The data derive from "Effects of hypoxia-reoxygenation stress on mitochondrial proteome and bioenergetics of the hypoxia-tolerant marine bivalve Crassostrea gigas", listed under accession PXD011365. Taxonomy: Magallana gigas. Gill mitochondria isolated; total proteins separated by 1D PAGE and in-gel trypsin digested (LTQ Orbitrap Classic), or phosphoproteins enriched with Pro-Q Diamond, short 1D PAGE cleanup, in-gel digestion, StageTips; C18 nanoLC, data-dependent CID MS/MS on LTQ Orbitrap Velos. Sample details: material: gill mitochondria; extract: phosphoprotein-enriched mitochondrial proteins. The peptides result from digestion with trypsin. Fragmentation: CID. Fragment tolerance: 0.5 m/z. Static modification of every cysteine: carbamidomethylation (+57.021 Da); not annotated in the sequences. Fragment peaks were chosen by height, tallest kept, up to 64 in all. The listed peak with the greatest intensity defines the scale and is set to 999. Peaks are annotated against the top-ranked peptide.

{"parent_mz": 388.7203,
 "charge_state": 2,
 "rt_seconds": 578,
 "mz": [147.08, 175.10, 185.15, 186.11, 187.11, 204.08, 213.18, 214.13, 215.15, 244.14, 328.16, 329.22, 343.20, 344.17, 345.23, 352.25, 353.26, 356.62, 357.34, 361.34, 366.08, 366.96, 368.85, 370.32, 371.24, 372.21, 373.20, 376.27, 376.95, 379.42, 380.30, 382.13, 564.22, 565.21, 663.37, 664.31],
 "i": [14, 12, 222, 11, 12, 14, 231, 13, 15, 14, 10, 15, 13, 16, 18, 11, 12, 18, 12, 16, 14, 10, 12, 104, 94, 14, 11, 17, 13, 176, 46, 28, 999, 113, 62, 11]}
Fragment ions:
mz,ion
564.22,y5
663.37,y6
213.18,b2
185.15,a2
379.42,parent-H2O^2+
565.21,y5 isotope
664.31,y6 isotope
Putative peptide: IVGNM(+15.99)VK
Confidence in the match: fairly high, 85%
PTMs: oxidation on M5
Theoretical neutral mass: 775.4262 Da
Explained intensity: 75%
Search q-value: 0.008